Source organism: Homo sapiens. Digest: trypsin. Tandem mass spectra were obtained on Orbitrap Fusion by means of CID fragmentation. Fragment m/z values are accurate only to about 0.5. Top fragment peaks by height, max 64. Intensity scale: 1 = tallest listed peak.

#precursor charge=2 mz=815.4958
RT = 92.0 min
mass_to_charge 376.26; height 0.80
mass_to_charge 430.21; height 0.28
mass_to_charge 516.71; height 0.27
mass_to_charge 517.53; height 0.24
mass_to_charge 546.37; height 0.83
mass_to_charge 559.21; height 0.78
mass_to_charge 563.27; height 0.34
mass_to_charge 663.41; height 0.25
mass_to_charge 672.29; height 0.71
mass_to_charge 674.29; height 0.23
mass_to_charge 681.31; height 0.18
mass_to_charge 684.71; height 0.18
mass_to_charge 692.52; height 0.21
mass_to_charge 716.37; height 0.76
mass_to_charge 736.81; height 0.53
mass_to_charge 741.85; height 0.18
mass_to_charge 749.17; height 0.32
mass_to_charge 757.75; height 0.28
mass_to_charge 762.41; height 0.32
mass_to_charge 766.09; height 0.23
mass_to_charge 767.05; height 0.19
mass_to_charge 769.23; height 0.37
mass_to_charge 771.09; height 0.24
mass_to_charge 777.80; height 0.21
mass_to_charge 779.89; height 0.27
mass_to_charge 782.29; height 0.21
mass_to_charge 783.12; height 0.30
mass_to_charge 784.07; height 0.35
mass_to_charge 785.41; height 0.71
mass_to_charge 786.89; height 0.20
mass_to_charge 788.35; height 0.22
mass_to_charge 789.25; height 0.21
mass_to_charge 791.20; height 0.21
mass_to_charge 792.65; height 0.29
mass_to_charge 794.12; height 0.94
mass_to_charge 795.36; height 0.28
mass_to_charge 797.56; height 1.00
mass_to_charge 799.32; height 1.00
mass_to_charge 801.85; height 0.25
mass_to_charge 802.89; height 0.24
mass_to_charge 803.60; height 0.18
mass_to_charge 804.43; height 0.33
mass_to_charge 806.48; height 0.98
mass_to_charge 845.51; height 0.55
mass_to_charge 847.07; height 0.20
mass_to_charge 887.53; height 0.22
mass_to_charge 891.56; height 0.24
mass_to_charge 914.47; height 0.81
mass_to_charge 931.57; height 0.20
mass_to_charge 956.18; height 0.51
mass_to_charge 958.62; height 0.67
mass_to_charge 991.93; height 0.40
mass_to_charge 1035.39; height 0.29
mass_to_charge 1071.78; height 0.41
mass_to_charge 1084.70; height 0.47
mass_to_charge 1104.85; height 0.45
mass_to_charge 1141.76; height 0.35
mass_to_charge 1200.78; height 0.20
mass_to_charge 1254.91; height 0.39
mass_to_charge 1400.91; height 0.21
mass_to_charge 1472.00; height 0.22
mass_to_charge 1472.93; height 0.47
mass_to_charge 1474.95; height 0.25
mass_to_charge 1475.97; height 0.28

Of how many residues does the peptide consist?
10 residues.

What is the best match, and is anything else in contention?
[TMT6plex]-AEEILEK[Acetyl]GLK[TMT6plex]
Match confidence: almost certain, 99%
Runners-up: nothing close

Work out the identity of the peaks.
y1	376.26
y3	546.37
y4	716.37
y5	845.51
y6	958.62
y7	1071.78
y8	1200.78
b2	430.21
b3	559.21
b4	672.29
b5	785.41
b6	914.47
b7	1084.70
b8	1141.76
precursor-H2O++	806.48

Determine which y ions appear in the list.
y1, y3, y4, y5, y6, y7 and y8.

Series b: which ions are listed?
b2, b3, b4, b5, b6, b7 and b8.

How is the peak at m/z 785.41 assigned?
The peak at m/z 785.41 belongs to b5, i.e. the first 5 residues (AEEIL), charge 1+.